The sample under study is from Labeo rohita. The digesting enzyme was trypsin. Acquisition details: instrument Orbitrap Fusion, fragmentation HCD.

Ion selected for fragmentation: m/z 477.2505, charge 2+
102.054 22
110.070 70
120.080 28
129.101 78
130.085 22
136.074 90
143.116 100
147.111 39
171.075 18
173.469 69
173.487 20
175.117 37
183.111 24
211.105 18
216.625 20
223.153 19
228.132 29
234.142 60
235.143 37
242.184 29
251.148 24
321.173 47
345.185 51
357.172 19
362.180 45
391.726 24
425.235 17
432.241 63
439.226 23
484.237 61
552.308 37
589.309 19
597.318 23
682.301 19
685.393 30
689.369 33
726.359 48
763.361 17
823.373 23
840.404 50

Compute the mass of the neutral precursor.
A neutral mass of 952.486 Da follows from (m/z − 1.00728) × 2.

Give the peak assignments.
| m/z | ion |
|---|---|
| 136.074 | Y immonium |
| 129.101 | y(1)-H2O |
| 484.237 | y(4) |
| 234.142 | y(2) |
| 840.404 | y(7) |
| 726.359 | y(6) |
| 321.173 | y(3) |
| 147.111 | y(1) |
| 228.132 | b(2) |
| 823.373 | y(7)-NH3 |
| 597.318 | y(5) |
| 130.085 | y(1)-NH3 |
| 102.054 | E immonium |
| 357.172 | b(3) |
| 211.105 | b(2)-NH3 |

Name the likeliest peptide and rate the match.
LNEIYSSK
Probability: 0.99
Also possible: n/a

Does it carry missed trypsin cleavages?
None.

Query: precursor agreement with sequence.
The deviation from the calculated m/z of 477.2506 is -0.1 ppm.